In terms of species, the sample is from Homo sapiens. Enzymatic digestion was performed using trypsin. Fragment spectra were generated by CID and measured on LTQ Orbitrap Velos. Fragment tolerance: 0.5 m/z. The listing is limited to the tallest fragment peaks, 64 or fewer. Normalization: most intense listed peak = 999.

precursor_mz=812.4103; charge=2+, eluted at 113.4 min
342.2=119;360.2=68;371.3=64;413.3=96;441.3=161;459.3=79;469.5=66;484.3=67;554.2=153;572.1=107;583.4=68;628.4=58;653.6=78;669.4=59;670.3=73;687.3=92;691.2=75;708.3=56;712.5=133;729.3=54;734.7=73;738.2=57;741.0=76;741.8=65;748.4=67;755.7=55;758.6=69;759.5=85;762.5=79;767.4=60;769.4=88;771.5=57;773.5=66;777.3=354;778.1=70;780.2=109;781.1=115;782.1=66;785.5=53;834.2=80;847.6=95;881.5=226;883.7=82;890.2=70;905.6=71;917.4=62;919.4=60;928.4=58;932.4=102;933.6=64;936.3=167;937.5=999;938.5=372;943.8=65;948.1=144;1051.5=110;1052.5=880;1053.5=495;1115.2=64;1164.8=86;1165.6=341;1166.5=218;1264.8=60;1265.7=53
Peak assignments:
- y3, 371.3
- y4, 484.3
- y6, 712.5
- y8, 937.5
- y9, 1052.5
- y10, 1165.6
- y10++, 583.4
- y11, 1264.8
- b3, 360.2
- b4, 459.3
- b6, 687.3
- y8-H2O, 919.4
- b3-H2O, 342.2
- b5-H2O, 554.2
- b6-H2O, 669.4
- b6-NH3, 670.3
- y8 M+1, 938.5
- y9 M+1, 1053.5
- y10 M+1, 1166.5
- y11 M+1, 1265.7
Hits:
#1 ETEVIDPQDLLEGR(+10) (99%)
Precursor mass error: +2.1 ppm | Bond coverage: 7 of 13 | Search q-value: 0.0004 | Source protein: Syndecan-4 (SDC4, P31431) | Organism: Homo sapiens | Order taken from the database: E1-E3, P7-Q8, D9-L10, E12-R14